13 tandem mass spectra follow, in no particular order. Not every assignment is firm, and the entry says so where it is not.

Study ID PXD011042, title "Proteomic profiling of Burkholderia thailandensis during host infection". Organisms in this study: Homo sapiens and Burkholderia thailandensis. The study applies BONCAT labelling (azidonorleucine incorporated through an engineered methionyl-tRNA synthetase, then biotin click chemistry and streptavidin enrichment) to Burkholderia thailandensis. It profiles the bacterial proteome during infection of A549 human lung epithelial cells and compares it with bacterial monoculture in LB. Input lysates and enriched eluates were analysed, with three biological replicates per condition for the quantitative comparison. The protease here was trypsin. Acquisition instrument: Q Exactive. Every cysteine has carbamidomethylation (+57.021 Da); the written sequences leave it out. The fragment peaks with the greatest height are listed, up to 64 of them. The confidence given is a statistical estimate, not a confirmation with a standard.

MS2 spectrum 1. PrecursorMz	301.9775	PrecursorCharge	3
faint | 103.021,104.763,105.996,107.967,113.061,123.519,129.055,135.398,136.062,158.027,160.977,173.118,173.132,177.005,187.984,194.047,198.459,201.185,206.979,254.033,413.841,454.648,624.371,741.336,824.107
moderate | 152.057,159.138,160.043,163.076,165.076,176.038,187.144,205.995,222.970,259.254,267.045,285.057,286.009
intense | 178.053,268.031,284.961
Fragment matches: none made
Peptide call: unknown

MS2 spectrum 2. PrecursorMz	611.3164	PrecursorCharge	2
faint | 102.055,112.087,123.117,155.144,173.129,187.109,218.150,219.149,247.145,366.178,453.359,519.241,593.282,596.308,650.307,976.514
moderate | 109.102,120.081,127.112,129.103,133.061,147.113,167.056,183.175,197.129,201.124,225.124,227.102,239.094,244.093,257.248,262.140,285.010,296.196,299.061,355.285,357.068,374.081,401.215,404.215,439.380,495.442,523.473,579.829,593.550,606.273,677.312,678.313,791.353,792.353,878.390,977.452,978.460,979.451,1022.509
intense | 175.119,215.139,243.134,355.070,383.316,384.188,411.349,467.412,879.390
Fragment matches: none made
Peptide call: unidentified

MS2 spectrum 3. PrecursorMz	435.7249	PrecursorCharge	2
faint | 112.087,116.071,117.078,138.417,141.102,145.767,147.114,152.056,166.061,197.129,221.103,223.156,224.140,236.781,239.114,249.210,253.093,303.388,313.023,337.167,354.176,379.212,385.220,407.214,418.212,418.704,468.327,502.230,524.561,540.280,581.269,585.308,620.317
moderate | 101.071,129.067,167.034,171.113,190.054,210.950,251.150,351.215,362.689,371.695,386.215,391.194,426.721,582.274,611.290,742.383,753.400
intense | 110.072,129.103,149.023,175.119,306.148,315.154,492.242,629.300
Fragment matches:
175.12  y1 +R
391.19  y3 +SE
492.24  y4 +T
629.30  y5 +H
315.15  y5++
742.38  y6 +L
371.70  y6++
407.21  y7++ +A
129.07  b2 +GA
379.21  b4 +LH
611.29  y5-H2O
306.15  y5-H2O++
362.69  y6-H2O++
224.14  b3-H2O
101.07  a2
351.22  a4
426.72  precursor-H2O++
221.10  int. HT-H2O
223.16  int. LH-CO
239.11  int. HT
251.15  int. LH
110.07  H immonium
112.09  R-NH3 immonium
Peptide call: GALHTSER, strong, 95%

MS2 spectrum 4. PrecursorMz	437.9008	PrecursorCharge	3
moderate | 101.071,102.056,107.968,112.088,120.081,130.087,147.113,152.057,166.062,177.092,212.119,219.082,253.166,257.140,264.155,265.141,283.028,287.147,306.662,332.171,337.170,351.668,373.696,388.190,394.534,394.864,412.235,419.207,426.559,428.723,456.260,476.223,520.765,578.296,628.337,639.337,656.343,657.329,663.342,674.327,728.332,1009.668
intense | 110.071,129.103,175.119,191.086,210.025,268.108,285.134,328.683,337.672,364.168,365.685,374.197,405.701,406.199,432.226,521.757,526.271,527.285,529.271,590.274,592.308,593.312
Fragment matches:
175.12  y1 +R
328.68  y6++
428.72  y8++ +AE
521.76  y10++ +GE
456.26  b4
527.29  b5 +A
264.16  b5++
656.34  b6 +E
520.77  b10++
639.34  y6-NH3
253.17  b2-NH3
628.34  a6
432.23  precursor-NH3+++
102.06  E immonium
112.09  R-NH3 immonium
Peptide call: LRGEAEGGRNPR, moderate, 80%

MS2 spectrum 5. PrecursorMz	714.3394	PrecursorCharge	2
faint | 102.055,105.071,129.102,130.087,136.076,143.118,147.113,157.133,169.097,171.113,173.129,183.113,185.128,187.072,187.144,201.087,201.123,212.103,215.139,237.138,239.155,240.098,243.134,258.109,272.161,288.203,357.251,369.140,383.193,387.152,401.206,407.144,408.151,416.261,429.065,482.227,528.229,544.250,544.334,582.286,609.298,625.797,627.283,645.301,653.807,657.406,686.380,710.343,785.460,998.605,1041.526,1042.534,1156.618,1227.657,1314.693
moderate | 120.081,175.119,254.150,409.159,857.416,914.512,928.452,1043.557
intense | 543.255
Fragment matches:
175.12  y1 +R
609.30  y5
710.34  y6 +T
857.42  y7 +F
928.45  y8 +A
1041.53  y9 +L
187.07  b2 +EG
258.11  b3 +A
387.15  b4 +E
240.10  b3-H2O
369.14  b4-H2O
482.23  b5-H2O
102.06  a1
120.08  F immonium
136.08  Y immonium
1042.53  y9 13C
Peptide call: EGAELAFTYVGDR, strong, 90%

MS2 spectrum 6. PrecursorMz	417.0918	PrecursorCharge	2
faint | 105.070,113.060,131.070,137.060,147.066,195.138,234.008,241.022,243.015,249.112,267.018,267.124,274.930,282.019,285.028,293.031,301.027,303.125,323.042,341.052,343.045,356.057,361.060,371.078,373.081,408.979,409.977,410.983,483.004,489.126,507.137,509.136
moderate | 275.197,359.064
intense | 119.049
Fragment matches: none made
Peptide call: unidentified

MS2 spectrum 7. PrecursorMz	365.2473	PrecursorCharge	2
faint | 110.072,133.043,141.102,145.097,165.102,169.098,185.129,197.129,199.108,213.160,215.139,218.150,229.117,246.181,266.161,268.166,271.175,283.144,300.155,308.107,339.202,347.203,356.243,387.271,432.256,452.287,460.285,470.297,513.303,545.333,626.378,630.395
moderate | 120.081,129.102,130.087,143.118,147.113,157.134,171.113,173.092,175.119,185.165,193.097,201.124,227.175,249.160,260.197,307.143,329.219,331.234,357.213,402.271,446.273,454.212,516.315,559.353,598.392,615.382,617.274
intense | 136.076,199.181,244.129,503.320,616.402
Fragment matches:
147.11  y1 +K
260.20  y2 +I
331.23  y3 +A
402.27  y4 +A
503.32  y5 +T
616.40  y6 +L
227.18  b2 +LL
470.30  b5 +TAA
129.10  y1-H2O
130.09  y1-NH3
598.39  y6-H2O
452.29  b5-H2O
199.18  a2
356.24  precursor-H2O++
244.13  int. TAA
357.21  int. LTAA
Peptide call: LLTAAIK, very strong, 98%

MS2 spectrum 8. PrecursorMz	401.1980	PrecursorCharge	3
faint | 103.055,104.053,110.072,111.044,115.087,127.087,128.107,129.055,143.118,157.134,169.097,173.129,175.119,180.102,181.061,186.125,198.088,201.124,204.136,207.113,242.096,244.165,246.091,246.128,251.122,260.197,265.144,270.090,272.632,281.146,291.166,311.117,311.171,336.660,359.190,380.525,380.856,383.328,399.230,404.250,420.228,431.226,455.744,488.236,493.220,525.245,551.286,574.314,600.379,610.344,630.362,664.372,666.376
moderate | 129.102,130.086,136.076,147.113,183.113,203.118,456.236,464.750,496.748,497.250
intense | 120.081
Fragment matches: none made
Peptide call: unknown

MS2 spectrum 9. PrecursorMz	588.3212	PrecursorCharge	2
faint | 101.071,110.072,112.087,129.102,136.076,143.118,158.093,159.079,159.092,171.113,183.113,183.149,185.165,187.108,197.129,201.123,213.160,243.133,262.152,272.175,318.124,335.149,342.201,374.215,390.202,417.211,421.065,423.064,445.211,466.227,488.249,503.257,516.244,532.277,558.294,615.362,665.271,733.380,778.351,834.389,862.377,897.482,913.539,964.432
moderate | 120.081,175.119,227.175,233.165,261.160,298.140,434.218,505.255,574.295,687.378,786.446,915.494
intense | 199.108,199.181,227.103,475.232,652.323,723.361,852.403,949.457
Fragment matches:
175.12  y1 +R
335.15  y2 +C
434.22  y3 +V
505.26  y4 +A
652.32  y5 +F
723.36  y6 +A
852.40  y7 +E
949.46  y8 +P
475.23  y8++
227.18  b2 +LL
158.09  y1-NH3
318.12  y2-NH3
834.39  y7-H2O
466.23  y8-H2O++
199.18  a2
143.12  int. AV-CO
171.11  int. AV
199.11  int. PE-CO
227.10  int. PE
298.14  int. PEA
445.21  int. PEAF
516.24  int. PEAFA
112.09  R-NH3 immonium
120.08  F immonium
Peptide call: LLPEAFAVCR, strong, 90%

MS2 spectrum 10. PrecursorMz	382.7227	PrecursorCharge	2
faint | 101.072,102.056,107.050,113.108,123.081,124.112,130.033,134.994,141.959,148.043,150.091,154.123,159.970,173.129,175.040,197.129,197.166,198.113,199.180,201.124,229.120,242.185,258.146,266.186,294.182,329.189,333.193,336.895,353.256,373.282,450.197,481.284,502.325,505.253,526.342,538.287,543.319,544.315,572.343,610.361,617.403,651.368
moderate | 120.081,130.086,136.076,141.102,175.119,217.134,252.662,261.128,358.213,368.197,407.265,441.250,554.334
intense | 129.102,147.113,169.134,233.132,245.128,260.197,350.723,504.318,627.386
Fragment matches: none made
Peptide call: unassigned

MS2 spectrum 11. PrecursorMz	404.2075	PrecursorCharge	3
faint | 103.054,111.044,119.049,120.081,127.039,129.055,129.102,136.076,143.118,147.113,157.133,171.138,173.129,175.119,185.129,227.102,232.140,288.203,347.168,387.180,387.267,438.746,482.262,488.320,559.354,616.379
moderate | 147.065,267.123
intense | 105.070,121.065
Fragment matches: none made
Peptide call: no reliable match

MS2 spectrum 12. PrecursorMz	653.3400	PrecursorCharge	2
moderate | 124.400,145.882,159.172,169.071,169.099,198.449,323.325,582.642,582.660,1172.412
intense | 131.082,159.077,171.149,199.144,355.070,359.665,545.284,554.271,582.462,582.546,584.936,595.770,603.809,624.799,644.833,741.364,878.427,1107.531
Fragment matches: none made
Peptide call: no confident match

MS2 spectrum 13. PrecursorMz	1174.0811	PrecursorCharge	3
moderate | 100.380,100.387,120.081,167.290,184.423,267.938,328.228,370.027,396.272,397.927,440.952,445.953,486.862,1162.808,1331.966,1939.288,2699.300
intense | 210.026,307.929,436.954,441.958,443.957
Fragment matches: none made
Peptide call: no peptide assigned